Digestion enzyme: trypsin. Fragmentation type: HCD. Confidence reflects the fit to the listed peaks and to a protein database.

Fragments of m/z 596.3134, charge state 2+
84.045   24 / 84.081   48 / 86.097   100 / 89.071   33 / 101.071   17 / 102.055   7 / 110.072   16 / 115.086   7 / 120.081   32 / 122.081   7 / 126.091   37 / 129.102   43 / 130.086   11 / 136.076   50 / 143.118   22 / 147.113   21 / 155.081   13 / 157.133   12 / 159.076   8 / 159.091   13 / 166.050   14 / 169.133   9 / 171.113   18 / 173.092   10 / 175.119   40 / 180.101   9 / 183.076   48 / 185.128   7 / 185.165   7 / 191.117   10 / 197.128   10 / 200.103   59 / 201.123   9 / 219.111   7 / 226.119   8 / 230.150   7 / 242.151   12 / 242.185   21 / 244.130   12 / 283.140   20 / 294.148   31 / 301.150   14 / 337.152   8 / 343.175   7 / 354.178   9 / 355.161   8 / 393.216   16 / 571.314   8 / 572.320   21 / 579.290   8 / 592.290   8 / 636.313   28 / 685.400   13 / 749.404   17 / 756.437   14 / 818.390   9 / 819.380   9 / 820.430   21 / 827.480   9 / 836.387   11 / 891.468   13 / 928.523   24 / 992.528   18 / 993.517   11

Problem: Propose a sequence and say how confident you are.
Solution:
1. AQTAALGWVM[Oxidation]K (0.99)

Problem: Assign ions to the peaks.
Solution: 86.097 L/I immonium, 200.103 b2, 84.081 K-NH3 immonium, 183.076 b2-NH3, 129.102 y1-H2O, 294.148 y2, 636.313 y5, 928.523 y9-CH4SO, 84.045 Q-NH3 immonium, 147.113 y1, 820.430 y7, 572.320 y5-CH4SO, 283.140 b3-H2O, 992.528 y9, 101.071 Q immonium, 749.404 y6, 393.216 y3, 756.437 y7-CH4SO, 301.150 b3, 159.091 W immonium, 891.468 y8, 685.400 y6-CH4SO, 242.151 internal ALG, 244.130 internal TAA, 130.086 y1-NH3, 827.480 y8-CH4SO, 354.178 b4-H2O, 226.119 internal TAA-H2O, 579.290 y4, 355.161 b4-NH3, 230.150 y2-CH4SO, 343.175 internal GWV

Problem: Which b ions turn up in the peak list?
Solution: b2 and b3.

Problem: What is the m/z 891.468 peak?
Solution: m/z 891.468 is due to y8, that is, the last 8 residues (AALGWVMK), charge 1+.